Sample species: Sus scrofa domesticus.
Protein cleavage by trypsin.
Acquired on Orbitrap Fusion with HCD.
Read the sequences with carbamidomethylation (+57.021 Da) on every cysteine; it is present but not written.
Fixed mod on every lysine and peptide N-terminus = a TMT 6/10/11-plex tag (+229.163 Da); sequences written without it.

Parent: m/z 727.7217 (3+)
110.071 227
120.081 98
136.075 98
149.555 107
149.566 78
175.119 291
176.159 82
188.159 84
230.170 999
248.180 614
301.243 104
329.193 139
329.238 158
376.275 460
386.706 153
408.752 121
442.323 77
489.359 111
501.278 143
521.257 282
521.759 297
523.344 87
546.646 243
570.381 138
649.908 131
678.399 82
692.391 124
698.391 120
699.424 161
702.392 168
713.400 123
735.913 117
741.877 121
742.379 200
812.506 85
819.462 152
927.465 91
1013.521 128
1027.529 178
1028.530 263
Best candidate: VLQELVNDGPDDRPAGTR
Assignment confidence: very high, 99%
Mods: only the fixed ones; Share of listed intensity explained: 41%; Bond coverage: 10 of 17; Observed mass: 2180.143 Da; Order not fixed by the main ion series: V6-D8, G9-D11, P14-T17
Interpreted peaks: 175.119 (y1), 501.278 (y5), 329.193 (y6(2+)), 386.706 (y7(2+)), 521.257 (y10(2+)), 329.238 (b1), 442.323 (b2), 570.381 (b3), 699.424 (b4), 812.506 (b5), 301.243 (a1), 230.170 (intact tag), 521.759 (y10(2+) iso1)